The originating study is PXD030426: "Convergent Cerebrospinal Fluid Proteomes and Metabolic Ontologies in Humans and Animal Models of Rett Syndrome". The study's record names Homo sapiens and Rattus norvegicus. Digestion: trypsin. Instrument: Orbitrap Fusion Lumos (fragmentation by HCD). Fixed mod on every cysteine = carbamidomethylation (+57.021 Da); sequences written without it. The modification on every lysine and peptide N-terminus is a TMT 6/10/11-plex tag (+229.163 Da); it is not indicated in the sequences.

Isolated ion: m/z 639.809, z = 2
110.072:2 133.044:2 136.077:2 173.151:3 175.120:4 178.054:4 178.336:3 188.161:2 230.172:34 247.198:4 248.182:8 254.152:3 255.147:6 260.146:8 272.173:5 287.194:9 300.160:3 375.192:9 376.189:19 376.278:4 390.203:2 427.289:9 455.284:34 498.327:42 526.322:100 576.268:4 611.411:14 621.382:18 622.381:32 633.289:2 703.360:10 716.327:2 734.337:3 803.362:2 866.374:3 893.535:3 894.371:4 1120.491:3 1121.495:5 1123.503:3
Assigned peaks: y1 +R (175.12); y2 +P (272.17); y6 (703.36); b1 +C (390.20); b3 +AD (576.27); b4 +G (633.29); b5 +T (734.34); b6 +C (894.37); y2-NH3 (255.15); b5-H2O (716.33); a6 (866.37); immonium C(cam) (133.04); whole tag (230.17)
Candidate: CADGTCIPR
Reliability: fairly confident
Modifications: only the fixed ones; Elemental formula: C48[13C]4H88N15[15N]O17S2; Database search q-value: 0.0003; Protein match: Low-density lipoprotein receptor-related protein 1B (LRP1B, Q9NZR2); Measured neutral mass: 1277.603 Da; Order taken from the database: A2-D3